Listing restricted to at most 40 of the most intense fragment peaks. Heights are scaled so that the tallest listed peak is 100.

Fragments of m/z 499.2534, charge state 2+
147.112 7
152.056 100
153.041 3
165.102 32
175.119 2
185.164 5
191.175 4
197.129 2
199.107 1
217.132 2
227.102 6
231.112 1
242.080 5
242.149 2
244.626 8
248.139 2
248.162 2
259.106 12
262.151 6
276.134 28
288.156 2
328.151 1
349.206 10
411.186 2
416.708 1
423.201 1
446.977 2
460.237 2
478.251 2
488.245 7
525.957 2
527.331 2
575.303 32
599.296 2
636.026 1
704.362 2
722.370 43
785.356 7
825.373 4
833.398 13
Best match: FQFPETTK 99%
Modified residues: none
Molecular formula: C47H68N10O14
Calculated mass: 996.4916 Da
Mass error: +0.6 ppm
Intensity explained: 42%
Observed mass: 996.492 Da
Fragment matches:
147.112 y1
248.162 y2
349.206 y3
478.251 y4
575.303 y5
288.156 y5++
722.370 y6
276.134 b2
423.201 b3
460.237 y4-H2O
231.112 y4-NH3++
704.362 y6-H2O
416.708 y7-H2O++
259.106 b2-NH3
248.139 a2
199.107 internal PE-CO
227.102 internal PE
328.151 internal PET

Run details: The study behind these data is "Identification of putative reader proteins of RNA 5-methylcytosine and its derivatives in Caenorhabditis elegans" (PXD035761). Species: Caenorhabditis elegans. Conditions of this sample: material: whole worm lysate, RNA bait pulldown; time: gravid adult; medium: NGM plates with E. coli HB101. Proteins were digested with trypsin. Instrument = Q Exactive. Note that fragments of known charge are reported as if singly charged.